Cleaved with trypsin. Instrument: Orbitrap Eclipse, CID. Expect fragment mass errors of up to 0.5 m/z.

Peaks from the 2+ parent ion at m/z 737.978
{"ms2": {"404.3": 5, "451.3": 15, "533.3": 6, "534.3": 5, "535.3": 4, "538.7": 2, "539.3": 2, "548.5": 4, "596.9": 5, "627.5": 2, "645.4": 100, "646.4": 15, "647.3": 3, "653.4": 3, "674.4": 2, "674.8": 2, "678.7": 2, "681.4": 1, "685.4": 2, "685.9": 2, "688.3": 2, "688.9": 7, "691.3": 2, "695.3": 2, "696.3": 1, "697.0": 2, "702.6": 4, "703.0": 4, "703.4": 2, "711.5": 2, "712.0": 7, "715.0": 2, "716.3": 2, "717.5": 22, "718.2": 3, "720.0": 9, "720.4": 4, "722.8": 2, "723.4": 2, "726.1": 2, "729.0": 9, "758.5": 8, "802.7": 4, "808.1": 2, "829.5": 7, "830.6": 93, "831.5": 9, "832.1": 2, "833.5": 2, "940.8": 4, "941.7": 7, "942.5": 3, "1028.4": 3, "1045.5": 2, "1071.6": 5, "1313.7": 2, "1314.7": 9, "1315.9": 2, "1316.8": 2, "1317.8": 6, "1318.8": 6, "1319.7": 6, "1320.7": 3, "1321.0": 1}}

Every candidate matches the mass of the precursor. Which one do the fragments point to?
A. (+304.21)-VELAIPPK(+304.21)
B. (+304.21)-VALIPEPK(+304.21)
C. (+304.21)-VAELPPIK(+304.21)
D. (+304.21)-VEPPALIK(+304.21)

Answer: A

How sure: 99%
Fragment matches: 451.3 = y1 +K(+304.21) | 548.5 = y2 +P | 645.4 = y3 +P | 758.5 = y4 +I | 829.5 = y5 +A | 1071.6 = y7 +EL | 404.3 = b1 +(+304.21)-V | 533.3 = b2 +E | 646.4 = b3 +L | 717.5 = b4 +A | 830.6 = b5 +I | 627.5 = y3-H2O | 729.0 = parent-H2O 2+ | 647.3 = b3 M+1 | 831.5 = b5 M+1